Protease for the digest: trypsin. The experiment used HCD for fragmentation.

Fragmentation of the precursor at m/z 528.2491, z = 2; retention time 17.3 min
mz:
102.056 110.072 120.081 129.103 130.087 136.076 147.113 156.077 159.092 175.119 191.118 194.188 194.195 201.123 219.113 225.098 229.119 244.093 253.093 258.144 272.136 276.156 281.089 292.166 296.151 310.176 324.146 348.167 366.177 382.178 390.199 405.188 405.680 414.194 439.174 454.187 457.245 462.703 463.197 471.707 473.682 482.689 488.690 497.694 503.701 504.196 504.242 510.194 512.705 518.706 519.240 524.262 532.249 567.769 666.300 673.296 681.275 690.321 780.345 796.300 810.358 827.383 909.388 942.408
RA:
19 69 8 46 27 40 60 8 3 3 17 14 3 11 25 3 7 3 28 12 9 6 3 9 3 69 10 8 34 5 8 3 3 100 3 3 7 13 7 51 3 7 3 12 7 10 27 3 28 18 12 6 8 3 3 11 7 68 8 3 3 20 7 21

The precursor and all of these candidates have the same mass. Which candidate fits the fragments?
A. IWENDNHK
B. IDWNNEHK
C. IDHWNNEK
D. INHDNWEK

Option C. Matched b and y fragment ions: 4 for A, 7 for B, 14 for C and 6 for D.

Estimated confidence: 0.99
Assigned peaks: 147.113 -> y1, 276.156 -> y2, 390.199 -> y3, 504.242 -> y4, 690.321 -> y5, 827.383 -> y6, 414.194 -> y6^2, 942.408 -> y7, 471.707 -> y7^2, 229.119 -> b2, 366.177 -> b3, 666.300 -> b5, 780.345 -> b6, 909.388 -> b7, 129.103 -> y1-18, 130.087 -> y1-17, 258.144 -> y2-18, 673.296 -> y5-17, 810.358 -> y6-17, 405.188 -> y6-18^2, 405.680 -> y6-17^2, 462.703 -> y7-18^2, 463.197 -> y7-17^2, 348.167 -> b3-18, 201.123 -> a2, 519.240 -> parent-18^2, 225.098 -> internal DH-28, 244.093 -> internal NE, 253.093 -> internal DH, 296.151 -> internal HW-28, 324.146 -> internal HW, 439.174 -> internal DHW, 102.056 -> immonium E, 110.072 -> immonium H, 159.092 -> immonium W